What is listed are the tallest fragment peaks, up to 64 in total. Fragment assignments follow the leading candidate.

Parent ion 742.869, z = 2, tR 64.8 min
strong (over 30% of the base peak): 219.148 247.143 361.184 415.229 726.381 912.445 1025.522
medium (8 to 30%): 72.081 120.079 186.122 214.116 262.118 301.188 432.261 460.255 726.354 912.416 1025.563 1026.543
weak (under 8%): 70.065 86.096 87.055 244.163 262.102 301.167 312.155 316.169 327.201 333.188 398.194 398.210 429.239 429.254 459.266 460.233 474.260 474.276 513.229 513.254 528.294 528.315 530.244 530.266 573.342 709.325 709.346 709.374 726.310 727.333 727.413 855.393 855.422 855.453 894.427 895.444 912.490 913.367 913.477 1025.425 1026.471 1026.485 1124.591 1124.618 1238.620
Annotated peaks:
  70.07 immonium P
  72.08 immonium V
  86.10 immonium L/I
  87.06 immonium N
  120.08 immonium F
  186.12 NV-CO internal
  214.12 NV internal
  219.15 a2
  244.16 y2
  247.14 b2
  262.12 FN internal
  301.19 y3
  312.16 PVD internal
  327.20 NVL internal
  333.19 a3
  361.18 b3
  398.21 y4-NH3
  415.23 y4
  432.26 a4
  460.26 b4
  474.28 FNVL internal
  513.23 y5-NH3
  513.25 y10^2
  530.27 y5
  573.34 b5
  709.35 y7-NH3
  726.38 y7
  855.42 y8
  894.43 y9-H2O
  895.44 y9-NH3
  912.45 y9
  1025.52 y10
  1124.59 y11
  1238.62 y12
Peptide call: VFNVLGEPVDNGPK - confident, 99%
Mods: none; Explained intensity: 77%; Bond coverage: 10 of 13; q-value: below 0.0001; From protein: ATP synthase subunit beta (atpD, A5VIR1); Location: 90-103; Organism: Limosilactobacillus reuteri

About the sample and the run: Recorded for this sample: organism: Lactobacillus reuteri; strain: ATCC 23272; material: cell pellet; time: 60 h growth; medium: MRS broth, anaerobic. The sample was digested using trypsin. Instrument | TripleTOF 5600.